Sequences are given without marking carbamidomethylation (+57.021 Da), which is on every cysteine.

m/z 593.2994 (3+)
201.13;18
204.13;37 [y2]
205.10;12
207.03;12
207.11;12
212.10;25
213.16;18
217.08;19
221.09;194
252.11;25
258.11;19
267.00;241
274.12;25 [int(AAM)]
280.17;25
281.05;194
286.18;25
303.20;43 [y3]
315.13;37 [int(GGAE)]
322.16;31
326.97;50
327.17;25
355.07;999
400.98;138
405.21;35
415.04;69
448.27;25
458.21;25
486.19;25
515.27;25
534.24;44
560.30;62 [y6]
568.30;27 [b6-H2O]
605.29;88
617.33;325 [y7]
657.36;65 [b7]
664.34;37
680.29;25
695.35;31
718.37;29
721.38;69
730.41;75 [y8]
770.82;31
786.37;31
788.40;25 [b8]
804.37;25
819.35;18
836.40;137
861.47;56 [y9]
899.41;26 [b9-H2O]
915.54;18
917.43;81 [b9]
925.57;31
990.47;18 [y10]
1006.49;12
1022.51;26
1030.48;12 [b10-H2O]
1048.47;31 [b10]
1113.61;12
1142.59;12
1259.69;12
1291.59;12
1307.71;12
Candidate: TAIQTAAMEMLGGAEVGK
Estimated confidence: 90%
Calculated mass: 1776.8750 Da | Intensity explained: 24% | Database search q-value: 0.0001 | Protein: Hydroxysteroid dehydrogenase-like protein 2 (hsdl2, A0A8K9WQH6) | Protein positions: 222-239 | Observed mass: 1776.876 Da

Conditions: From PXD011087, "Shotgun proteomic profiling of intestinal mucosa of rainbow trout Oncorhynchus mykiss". Organism: Oncorhynchus mykiss. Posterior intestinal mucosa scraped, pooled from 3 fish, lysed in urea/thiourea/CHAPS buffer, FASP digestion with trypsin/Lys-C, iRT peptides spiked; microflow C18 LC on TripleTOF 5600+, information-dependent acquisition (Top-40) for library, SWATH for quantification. Recorded for this sample: material: posterior intestinal mucosa; treatment: mock exposure (sterile tryptic soya broth); time: 3 days post exposure; extract: FASP tryptic digest. Proteins were subjected to digestion with trypsin. Mass spectrometer used: TripleTOF 5600.